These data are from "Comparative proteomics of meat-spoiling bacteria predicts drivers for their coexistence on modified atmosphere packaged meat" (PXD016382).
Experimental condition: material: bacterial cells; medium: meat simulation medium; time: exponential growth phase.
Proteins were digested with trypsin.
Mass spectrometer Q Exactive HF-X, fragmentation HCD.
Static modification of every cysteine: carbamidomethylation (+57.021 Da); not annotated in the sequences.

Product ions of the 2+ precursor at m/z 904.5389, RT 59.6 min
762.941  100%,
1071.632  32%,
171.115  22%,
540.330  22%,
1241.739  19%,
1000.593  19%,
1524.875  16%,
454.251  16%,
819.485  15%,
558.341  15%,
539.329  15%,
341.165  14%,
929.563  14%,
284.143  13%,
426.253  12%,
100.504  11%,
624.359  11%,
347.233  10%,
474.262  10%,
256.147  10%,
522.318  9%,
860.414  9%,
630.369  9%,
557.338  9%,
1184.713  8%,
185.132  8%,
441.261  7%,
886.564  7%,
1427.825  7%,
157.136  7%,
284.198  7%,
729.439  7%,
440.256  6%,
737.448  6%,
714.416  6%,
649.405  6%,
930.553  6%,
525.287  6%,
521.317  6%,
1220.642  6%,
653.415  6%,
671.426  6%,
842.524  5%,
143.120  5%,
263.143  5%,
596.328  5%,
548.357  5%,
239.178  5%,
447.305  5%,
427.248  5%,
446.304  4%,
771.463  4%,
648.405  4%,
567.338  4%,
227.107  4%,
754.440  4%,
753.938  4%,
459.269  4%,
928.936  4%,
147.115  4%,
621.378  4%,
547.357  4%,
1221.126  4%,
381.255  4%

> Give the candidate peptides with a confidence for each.
VALPWGIAASLVRPTEK
How sure: 99%
Close rivals: none close

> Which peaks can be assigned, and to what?
143.120 = a2, 147.115 = y1, 157.136 = internal AL-CO, 171.115 = b2, 185.132 = internal AL, 256.147 = internal PW-CO, 284.143 = internal PW, 284.198 = b3, 341.165 = internal PWG, 381.255 = b4, 454.251 = internal LPWG, 474.262 = y4, 525.287 = internal PWGIA, 567.338 = b5, 596.328 = internal PWGIAA, 621.378 = y12++, 624.359 = b6, 630.369 = y5, 714.416 = y13++, 729.439 = y6, 737.448 = b7, 753.938 = y14-H2O++, 754.440 = y14-H2O++ 13C, 762.941 = y14++, 819.485 = y15++, 842.524 = y7, 929.563 = y8, 1000.593 = y9, 1071.632 = y10, 1184.713 = y11, 1241.739 = y12, 1427.825 = y13, 1524.875 = y14

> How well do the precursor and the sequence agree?
Referenced to the computed m/z of 904.5251, the error is +15.3 ppm.

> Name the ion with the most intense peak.
m/z 762.941 = y14++; the last 14 residues (PWGIAASLVRPTEK), charge 2+.

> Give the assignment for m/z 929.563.
That's y8 at m/z 929.563, in other words the last 8 residues (SLVRPTEK), charge 1+.

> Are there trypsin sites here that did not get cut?
None present.